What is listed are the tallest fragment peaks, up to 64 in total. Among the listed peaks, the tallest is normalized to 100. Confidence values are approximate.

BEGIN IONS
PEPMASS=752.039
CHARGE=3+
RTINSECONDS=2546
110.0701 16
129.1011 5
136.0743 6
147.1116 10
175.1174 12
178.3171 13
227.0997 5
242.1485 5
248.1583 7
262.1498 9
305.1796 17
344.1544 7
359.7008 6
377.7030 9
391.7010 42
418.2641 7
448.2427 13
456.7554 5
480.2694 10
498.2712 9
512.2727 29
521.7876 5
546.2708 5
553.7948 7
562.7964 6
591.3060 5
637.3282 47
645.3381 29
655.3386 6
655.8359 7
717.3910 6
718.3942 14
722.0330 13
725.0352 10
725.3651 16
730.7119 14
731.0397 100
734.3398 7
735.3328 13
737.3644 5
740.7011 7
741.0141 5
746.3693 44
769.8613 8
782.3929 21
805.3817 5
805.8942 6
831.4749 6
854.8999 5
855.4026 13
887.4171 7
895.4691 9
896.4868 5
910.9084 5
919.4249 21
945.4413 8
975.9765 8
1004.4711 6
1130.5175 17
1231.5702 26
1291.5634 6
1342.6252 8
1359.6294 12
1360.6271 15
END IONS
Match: M[Oxidation]REIVHLQTGQC[Nethylmaleimide]GNQIGTK - 0.99
Formula: C93H156N30O31S2
Calculated mass: 2253.0994 Da
Share of listed intensity explained: 50%
Precursor neutral mass: 2253.095 Da
Order taken from the database: M1-R2, E3-I4, G13-N14
Fragment ions:
110.0701 → immonium H
129.1011 → y1-H2O+
147.1116 → y1+
242.1485 → int. LQ
248.1583 → y2+
305.1796 → y3+
391.7010 → b6++
418.2641 → y4+
448.2427 → b7++
512.2727 → b8++
546.2708 → b4+
553.7948 → b9-H2O++
562.7964 → b9++
591.3060 → b10++
645.3381 → b5+
655.3386 → b11++
655.8359 → b11++ M+1
717.3910 → y7+
718.3942 → b6-CH4SO+
746.3693 → precursor-NH3+++
782.3929 → b6+
805.3817 → y14++
831.4749 → b7-CH4SO+
854.8999 → b14++
895.4691 → b7+
945.4413 → y8+
975.9765 → y17++
1130.5175 → y10+
1231.5702 → y11+
1342.6252 → y12-NH3+
1359.6294 → y12+
1360.6271 → y12+ M+1

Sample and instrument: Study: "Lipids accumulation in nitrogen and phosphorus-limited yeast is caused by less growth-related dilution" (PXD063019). Species listed for the study: Yarrowia lipolytica and Rhodotorula toruloides. Digestion: trypsin. Fragmentation by HCD.